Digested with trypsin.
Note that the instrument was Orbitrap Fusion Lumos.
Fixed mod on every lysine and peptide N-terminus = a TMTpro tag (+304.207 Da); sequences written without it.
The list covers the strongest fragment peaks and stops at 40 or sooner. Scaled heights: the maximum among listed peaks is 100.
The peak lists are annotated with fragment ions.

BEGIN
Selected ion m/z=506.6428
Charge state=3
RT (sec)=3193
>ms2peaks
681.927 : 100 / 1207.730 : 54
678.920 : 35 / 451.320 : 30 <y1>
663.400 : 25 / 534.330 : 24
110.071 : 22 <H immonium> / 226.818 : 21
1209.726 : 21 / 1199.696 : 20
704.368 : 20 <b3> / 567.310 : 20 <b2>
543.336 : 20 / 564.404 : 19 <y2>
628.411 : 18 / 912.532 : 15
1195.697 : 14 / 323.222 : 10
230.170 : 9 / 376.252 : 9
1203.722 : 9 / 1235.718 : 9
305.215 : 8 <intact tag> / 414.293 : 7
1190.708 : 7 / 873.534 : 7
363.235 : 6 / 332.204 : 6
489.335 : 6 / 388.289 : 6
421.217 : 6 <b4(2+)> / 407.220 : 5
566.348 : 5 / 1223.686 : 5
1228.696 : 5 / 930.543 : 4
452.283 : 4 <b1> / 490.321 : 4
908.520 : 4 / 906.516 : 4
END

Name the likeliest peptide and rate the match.
FDHHLLK - 0.99

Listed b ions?
b1, b2, b3 and b4.

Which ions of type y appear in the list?
y1 and y2.

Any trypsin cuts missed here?
None were missed.